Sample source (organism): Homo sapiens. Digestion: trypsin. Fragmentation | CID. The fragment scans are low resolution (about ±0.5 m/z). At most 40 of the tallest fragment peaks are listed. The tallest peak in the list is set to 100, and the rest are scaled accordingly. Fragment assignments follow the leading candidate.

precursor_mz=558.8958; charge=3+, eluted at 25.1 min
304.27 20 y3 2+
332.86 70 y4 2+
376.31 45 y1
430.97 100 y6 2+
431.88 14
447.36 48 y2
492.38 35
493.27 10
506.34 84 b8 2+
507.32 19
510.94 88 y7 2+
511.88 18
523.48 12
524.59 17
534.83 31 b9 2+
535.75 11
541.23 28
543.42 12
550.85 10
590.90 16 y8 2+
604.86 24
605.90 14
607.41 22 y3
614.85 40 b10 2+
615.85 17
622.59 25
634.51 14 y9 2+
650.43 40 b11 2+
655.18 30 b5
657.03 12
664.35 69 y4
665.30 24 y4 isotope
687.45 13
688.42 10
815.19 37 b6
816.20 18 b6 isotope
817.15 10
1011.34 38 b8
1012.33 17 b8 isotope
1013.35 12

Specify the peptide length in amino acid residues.
Peptide length = 12 residues.

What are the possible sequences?
1. SC[Carbamidomethyl]C[Carbamidomethyl]SC[Carbamidomethyl]C[Carbamidomethyl]PVGC[Carbamidomethyl]AK[TMT6plex] | 0.99

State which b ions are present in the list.
b5, b6, b8, b9, b10 and b11.

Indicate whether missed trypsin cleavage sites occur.
No.